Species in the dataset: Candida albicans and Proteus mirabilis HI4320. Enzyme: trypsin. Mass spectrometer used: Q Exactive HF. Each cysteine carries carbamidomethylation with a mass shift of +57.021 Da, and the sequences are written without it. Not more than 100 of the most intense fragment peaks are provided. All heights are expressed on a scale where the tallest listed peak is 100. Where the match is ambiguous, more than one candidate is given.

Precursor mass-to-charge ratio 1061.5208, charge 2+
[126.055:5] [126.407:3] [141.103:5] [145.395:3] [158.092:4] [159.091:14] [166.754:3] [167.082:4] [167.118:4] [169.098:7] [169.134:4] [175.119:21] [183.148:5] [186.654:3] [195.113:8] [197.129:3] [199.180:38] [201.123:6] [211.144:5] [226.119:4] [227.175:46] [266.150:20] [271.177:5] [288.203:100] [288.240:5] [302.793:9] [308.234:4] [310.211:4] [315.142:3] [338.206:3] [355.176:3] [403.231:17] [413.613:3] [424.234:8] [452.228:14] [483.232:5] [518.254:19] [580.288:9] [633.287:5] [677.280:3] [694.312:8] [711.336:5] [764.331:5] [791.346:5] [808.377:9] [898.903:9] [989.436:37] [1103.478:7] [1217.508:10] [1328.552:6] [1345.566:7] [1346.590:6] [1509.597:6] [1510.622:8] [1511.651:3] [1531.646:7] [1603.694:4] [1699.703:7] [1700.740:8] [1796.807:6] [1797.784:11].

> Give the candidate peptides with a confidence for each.
LLVPPAWQNNPQMDDDLR (0.99)

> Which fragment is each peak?
m/z 141.103: internal PA-CO
m/z 158.092: y(1)-NH3
m/z 159.091: W immonium
m/z 167.118: internal PP-CO
m/z 169.098: internal PA
m/z 169.134: internal VP-CO
m/z 175.119: y(1)
m/z 195.113: internal PP
m/z 197.129: internal VP
m/z 199.180: a(2)
m/z 226.119: internal PQ
m/z 227.175: b(2)
m/z 266.150: internal PPA
m/z 271.177: y(2)-NH3
m/z 288.203: y(2)
m/z 308.234: b(3)-H2O
m/z 310.211: internal LVP
m/z 315.142: internal WQ
m/z 355.176: internal PAW
m/z 403.231: y(3)
m/z 452.228: internal PPAW
m/z 483.232: internal PAWQ
m/z 518.254: y(4)
m/z 580.288: internal PPAWQ
m/z 633.287: y(5)
m/z 764.331: y(6)
m/z 898.903: y(15)++
m/z 989.436: y(8)
m/z 1103.478: y(9)
m/z 1217.508: y(10)
m/z 1328.552: y(11)-NH3
m/z 1345.566: y(11)
m/z 1531.646: y(12)
m/z 1796.807: y(15)